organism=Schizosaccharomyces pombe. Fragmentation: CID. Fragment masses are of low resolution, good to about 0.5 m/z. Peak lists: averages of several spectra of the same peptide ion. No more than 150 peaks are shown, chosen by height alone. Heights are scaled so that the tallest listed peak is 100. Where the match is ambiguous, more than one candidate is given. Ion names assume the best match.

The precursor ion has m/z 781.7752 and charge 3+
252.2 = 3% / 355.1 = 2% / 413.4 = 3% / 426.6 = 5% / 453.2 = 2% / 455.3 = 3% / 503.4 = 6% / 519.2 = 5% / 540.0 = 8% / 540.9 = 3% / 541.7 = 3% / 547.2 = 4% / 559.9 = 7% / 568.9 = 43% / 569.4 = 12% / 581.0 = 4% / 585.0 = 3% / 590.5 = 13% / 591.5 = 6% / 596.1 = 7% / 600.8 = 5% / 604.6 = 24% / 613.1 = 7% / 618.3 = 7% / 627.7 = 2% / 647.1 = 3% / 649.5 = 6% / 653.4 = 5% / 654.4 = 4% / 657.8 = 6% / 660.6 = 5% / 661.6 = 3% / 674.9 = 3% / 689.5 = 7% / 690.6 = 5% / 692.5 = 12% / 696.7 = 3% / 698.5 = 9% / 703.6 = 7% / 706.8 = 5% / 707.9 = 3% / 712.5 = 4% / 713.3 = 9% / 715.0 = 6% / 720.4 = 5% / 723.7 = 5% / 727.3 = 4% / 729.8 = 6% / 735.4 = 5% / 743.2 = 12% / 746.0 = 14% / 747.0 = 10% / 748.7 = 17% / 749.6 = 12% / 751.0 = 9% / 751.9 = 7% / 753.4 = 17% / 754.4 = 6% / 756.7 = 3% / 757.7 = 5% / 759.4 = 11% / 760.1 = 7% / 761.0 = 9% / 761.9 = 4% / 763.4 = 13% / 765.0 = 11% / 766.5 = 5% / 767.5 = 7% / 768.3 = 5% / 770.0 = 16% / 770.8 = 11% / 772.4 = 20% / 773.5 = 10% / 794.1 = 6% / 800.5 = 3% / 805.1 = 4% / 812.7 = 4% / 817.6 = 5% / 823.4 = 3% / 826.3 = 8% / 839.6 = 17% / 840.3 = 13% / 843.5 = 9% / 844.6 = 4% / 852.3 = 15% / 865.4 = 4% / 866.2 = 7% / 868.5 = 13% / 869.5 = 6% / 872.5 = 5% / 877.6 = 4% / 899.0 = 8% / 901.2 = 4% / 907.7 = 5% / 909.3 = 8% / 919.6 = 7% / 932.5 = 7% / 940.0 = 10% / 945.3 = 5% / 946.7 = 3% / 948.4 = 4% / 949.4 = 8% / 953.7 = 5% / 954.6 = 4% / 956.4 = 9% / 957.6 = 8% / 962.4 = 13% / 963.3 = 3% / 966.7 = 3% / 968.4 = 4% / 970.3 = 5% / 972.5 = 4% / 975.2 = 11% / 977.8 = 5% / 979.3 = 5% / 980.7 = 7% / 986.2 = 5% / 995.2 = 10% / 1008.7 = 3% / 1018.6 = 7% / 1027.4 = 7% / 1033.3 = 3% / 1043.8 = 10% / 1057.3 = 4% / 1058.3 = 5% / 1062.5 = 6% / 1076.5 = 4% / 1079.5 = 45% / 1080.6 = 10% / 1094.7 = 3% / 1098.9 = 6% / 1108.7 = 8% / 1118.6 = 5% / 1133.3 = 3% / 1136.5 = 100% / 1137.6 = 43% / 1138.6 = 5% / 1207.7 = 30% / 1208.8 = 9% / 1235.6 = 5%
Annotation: 568.9 = y10++, 604.6 = b12++, 692.5 = y6, 720.4 = b7, 753.4 = b15++, 759.4 = b8-H2O, 839.6 = y7, 1108.7 = b11, 1136.5 = y10, 1137.6 = y10 M+1, 1207.7 = b12, 1208.8 = b12 M+1
Best candidate: NIKPGPLGPAYVPSLFTPISFK
Confidence in the match: 0.99
Monoisotopic mass: 2342.3038 Da | Backbone bonds with an ion: 5 of 21 | From protein: Endopolyphosphatase (ppn1, Q9C1W8) | Protein positions: 455-476 | Taxon: Schizosaccharomyces pombe